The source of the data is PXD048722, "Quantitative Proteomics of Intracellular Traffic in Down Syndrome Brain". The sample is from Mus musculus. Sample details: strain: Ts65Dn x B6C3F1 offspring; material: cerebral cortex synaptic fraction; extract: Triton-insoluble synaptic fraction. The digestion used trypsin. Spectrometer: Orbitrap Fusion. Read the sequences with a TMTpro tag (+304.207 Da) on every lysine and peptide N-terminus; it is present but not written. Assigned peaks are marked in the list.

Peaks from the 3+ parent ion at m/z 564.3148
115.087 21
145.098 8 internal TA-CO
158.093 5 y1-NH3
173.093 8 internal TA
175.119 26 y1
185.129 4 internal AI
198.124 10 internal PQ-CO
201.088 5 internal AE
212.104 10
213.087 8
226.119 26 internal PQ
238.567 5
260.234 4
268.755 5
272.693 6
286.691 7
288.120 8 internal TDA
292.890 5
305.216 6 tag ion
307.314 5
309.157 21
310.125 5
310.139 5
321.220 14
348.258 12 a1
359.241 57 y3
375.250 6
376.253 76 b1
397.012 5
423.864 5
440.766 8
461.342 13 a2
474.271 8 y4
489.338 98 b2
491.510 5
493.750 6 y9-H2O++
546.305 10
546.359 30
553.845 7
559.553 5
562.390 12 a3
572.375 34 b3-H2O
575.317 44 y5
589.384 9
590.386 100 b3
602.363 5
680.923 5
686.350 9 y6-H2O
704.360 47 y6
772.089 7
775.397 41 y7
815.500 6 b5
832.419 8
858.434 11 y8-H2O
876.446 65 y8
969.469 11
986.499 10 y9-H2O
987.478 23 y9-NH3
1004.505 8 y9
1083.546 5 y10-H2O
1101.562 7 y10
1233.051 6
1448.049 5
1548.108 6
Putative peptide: ALTPQTAETDAIR (confident, 99%)
Molecular formula: C66[13C]7H124N18[15N]2O25
Calculated mass: 1689.9222 Da
Error: +0.2 ppm
Share of listed intensity explained: 75%
Bond coverage: 11 of 12
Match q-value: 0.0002
From protein: EARP and GARP complex-interacting protein 1 (Eipr1, Q8K0G5)
Protein positions: 17-29
Taxon: Mus musculus
Precursor neutral mass: 1689.923 Da
Order taken from the database: A11-I12